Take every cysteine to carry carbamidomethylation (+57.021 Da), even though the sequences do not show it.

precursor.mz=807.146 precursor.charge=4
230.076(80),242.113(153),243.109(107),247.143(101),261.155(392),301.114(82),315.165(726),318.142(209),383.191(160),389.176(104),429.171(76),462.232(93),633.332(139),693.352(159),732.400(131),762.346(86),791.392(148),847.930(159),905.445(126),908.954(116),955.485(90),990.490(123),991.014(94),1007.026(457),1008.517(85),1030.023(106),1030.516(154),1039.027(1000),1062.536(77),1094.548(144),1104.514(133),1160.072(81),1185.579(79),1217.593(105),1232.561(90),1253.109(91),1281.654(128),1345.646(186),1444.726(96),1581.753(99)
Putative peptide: SQVFSTAADNQPAVDIHVLQGERPM(ox)AADNK
Certainty: 0.99
PTMs: oxidation on M25; Molecular formula: C136H217N41O48S; Calculated monoisotopic mass: 3224.5520 Da; Bonds covered: 16 of 29; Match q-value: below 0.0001; Protein: Chaperone protein DnaK (dnaK, O06942); Taxon: Streptococcus mutans
Annotation: int(DN) (230.076) | int(NQ) (243.109) | int(VF) (247.143) | y2+ (261.155) | int(ADN) (301.114) | b3+ (315.165) | int(PAVD) (383.191) | int(ADNQ) (429.171) | b4+ (462.232) | int(PAVDIH) (633.332) | y7+ (762.346) | y14++ (791.392) | y15++ (847.930) | y16++ (905.445) | y18++ (990.490) | y19-CH4SO++ (1007.026) | y19-H2O++ (1030.023) | y19-NH3++ (1030.516) | y19++ (1039.027) | y20-NH3++ (1094.548) | y10+ (1104.514) | y21++ (1160.072) | y22++ (1217.593) | y11+ (1232.561) | y23++ (1253.109) | y12-CH4SO+ (1281.654) | y12+ (1345.646) | y13+ (1444.726) | y14+ (1581.753)

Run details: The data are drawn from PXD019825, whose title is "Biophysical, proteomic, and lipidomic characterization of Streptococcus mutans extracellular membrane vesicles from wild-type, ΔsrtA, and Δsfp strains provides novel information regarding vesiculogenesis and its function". Sample source (organism): Streptococcus mutans serotype C. Sample details: material: cytoplasmic membrane; medium: Terleckyj defined medium; genotype: sfp deletion. The peptides come from proteins digested with trypsin. Spectra from Q Exactive HF.